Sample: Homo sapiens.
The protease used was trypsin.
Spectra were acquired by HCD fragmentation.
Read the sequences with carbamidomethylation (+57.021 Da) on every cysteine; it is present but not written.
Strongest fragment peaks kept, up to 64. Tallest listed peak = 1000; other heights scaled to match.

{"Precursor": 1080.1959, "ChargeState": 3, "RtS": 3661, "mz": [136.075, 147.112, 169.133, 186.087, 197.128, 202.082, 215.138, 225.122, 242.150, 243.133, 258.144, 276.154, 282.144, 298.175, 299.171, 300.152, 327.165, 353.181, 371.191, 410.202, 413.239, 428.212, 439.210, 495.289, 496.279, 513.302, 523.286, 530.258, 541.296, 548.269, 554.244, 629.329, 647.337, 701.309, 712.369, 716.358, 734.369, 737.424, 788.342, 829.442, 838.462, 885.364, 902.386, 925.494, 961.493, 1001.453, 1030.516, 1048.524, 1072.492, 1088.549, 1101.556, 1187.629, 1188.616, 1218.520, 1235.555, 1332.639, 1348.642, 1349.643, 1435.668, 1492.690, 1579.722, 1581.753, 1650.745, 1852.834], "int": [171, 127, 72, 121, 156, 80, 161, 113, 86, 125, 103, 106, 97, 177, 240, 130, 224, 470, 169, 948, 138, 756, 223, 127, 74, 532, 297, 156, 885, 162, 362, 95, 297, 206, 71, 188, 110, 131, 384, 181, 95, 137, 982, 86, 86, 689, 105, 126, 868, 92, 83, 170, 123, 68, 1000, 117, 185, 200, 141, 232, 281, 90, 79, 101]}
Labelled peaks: 147.112 -> y1, 276.154 -> y2, 554.244 -> y4, 701.309 -> y5, 788.342 -> y6, 902.386 -> y7, 1001.453 -> y8, 1072.492 -> y9, 1235.555 -> y10, 1348.642 -> y11, 1435.668 -> y12, 1492.690 -> y13, 1579.722 -> y14, 1650.745 -> y15, 1349.643 -> y25^2+, 243.133 -> b2, 371.191 -> b3, 428.212 -> b4, 541.296 -> b5, 838.462 -> b8, 925.494 -> b9, 1088.549 -> b10, 1187.629 -> b11, 258.144 -> y2-H2O, 885.364 -> y7-NH3, 1218.520 -> y10-NH3, 225.122 -> b2-H2O, 353.181 -> b3-H2O, 410.202 -> b4-H2O, 523.286 -> b5-H2O, 215.138 -> a2, 513.302 -> a5, 169.133 -> PV-CO internal, 186.087 -> QG internal, 197.128 -> PV internal, 202.082 -> NS internal, 242.150 -> IQ internal, 298.175 -> PVT internal, 299.171 -> IQG internal, 548.269 -> PVTSY internal, 647.337 -> PVTSYV internal, 136.075 -> imm Y
Proposed peptides: {"EIQGLPVTSYVSINSASGSLYAVNSFDYEK": "99%"}
Mods: none
Monoisotopic mass: 3237.5718 Da
Error: -1.8 ppm
Intensity explained: 82%
Bond coverage: 22 of 29
Source protein: Protocadherin alpha-C2 (PCDHAC2, Q9Y5I4)
Taxon: Homo sapiens
Order taken from the database: E1-I2, P6-T8, S12-S15, D27-Y28